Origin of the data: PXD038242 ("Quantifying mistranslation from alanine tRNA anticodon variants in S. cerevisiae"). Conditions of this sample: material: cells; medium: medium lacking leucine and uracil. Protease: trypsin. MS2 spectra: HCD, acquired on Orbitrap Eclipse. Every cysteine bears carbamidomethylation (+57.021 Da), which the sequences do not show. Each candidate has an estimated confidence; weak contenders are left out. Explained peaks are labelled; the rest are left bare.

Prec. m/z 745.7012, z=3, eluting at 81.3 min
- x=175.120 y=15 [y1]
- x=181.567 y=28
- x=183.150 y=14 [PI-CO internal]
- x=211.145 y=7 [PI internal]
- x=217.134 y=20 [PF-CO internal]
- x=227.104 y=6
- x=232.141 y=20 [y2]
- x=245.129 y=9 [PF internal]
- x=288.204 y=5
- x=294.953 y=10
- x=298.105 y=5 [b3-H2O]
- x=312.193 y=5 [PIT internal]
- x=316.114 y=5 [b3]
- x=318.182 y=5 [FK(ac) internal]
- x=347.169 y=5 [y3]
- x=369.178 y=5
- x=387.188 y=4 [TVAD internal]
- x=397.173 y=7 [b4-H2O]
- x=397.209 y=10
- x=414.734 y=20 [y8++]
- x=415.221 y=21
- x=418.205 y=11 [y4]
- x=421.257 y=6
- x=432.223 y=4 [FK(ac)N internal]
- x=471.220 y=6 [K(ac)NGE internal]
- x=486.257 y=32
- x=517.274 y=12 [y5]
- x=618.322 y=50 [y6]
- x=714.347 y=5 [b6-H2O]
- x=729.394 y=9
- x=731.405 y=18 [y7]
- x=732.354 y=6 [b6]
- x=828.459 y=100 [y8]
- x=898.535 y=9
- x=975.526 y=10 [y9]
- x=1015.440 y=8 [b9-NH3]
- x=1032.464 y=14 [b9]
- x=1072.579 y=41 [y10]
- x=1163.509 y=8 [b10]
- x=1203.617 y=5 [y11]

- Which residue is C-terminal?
  Arginine, i.e. R.

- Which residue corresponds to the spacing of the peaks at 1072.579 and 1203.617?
  The peaks are 131.038 apart, matching methionine (M) with residue mass 131.040.

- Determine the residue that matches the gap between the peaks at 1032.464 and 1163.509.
  With a residue mass of 131.040, methionine (M) matches the gap of 131.045.

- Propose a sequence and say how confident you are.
  EADVFK(ac)NGEMPFPITVADGR
Match confidence: very strong, 99%

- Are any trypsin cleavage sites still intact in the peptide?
  It has none.

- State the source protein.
  Lysophospholipase 1 (PLB1, P39105), residues 248 to 267.

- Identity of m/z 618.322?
  Peak m/z 618.322 -> y6: the last 6 residues (TVADGR), charge 1+.